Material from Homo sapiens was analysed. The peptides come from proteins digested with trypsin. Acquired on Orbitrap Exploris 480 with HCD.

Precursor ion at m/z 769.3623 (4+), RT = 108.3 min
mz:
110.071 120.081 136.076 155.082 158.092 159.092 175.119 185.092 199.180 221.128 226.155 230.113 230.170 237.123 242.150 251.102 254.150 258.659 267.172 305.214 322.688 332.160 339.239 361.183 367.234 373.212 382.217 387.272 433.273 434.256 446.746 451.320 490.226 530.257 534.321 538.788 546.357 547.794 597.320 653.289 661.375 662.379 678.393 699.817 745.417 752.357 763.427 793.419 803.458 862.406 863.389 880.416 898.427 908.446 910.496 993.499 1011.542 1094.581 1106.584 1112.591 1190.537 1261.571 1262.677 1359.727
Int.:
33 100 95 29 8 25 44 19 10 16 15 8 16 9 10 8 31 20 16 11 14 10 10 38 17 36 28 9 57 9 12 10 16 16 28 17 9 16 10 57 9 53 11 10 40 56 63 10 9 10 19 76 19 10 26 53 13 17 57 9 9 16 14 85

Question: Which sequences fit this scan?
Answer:
#1 (+304.21)-EYWDYEAHVPSWGNQDDYQLVR (almost certain, 99%)

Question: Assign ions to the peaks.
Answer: [(110.07, "imm. H"), (136.08, "imm. Y"), (158.09, "y(1)-NH3"), (159.09, "imm. W"), (175.12, "y(1)"), (305.21, "tag ion"), (387.27, "y(3)"), (434.26, "b(1)"), (597.32, "b(2)"), (678.39, "y(5)"), (699.82, "b(8)²⁺"), (793.42, "y(6)"), (880.42, "b(4)-H2O"), (898.43, "b(4)"), (908.45, "y(7)"), (1190.54, "b(6)"), (1261.57, "b(7)")]

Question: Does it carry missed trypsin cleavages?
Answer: Count: 0.

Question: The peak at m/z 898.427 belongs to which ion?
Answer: The ion b(4) accounts for m/z 898.427: the first 4 residues (EYWD), charge 1+.